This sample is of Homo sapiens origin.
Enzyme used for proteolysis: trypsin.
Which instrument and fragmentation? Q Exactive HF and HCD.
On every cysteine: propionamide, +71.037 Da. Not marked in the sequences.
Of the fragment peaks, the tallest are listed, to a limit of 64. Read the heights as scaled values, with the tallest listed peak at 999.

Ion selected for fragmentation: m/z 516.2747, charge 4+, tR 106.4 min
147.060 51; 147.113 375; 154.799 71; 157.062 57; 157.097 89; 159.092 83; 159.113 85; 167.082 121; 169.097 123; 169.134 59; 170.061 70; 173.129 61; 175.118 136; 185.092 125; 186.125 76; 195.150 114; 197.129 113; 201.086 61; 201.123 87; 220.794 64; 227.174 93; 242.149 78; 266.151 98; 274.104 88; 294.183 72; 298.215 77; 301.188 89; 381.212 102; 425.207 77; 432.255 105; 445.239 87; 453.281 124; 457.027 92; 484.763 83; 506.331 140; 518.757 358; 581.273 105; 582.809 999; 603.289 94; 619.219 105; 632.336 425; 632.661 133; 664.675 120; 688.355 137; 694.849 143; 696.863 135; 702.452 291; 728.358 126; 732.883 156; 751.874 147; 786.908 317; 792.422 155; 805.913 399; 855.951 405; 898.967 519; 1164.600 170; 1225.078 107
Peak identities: -
Putative peptide: no peptide assigned